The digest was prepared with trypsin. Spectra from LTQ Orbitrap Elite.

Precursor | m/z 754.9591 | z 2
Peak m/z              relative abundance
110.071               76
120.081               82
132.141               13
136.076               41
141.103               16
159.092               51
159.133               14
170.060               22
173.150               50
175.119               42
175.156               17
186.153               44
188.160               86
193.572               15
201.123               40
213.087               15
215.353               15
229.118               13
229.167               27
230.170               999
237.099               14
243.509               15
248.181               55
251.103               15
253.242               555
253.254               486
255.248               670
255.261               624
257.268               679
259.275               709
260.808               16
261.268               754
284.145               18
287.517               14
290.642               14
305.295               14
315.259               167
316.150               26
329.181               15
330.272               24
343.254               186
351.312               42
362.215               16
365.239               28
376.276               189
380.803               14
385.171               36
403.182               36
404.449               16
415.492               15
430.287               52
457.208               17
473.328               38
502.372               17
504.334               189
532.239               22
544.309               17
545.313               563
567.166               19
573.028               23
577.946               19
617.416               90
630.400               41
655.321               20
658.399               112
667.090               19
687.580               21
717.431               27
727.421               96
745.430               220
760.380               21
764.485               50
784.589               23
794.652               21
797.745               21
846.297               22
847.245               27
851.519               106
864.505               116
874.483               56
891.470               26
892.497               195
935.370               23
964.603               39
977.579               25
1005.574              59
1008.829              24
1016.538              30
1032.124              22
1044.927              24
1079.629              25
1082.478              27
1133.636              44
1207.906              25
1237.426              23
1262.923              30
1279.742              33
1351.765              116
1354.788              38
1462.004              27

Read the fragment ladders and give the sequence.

The precursor appears at m/z 754.9591 with charge 2+; its neutral mass is 1507.904 Da.

y ions: C-terminus first, starting mass water plus a proton (19.018):
y1 376.276: +357.258 = K(+229.16)
y2 504.334: +128.058 = Q
y3 617.416: +113.082 = L/I
y4 764.485: +147.069 = F
y5 851.519: +87.034 = S
y6 964.603: +113.084 = L/I
y7 1079.629: +115.026 = D
Beyond the last y ion, up to the whole peptide (MH+): 429.28 = tentatively L/I + S, or T + V, after taking off the terminal +229.16, order unknown

b ladder from the N-terminus, baseline proton = 1.007:
b1 343.254: +342.247 = L/I with the terminal +229.16
b2 430.287: +87.033 = S
b3 545.313: +115.026 = D
b4 658.399: +113.086 = L/I
b5 745.430: +87.031 = S
b6 892.497: +147.067 = F
b7 1005.574: +113.077 = L/I
b8 1133.636: +128.062 = Q
What is left from the last b ion to MH+ less water: 357.26 = K(+229.16)

Peptide match (+229.16)-LSDISFIQK(+229.16); calc. mass 1507.902 Da. The masses do not tell L from I, so that choice is not read from the ladders.

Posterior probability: 0.99
Peaks accounted for: 120.08: imm F, 230.17: whole tag, 315.26: a1, 316.15: internal-SDI, 343.25: b1, 376.28: y1, 403.18: internal-SDIS, 430.29: b2, 504.33: y2, 545.31: b3, 617.42: y3, 630.40: a4, 658.40: b4, 717.43: a5, 727.42: b5-H2O, 745.43: b5, 764.49: y4, 851.52: y5, 864.51: a6, 874.48: b6-H2O, 892.50: b6, 964.60: y6, 1005.57: b7, 1079.63: y7, 1133.64: b8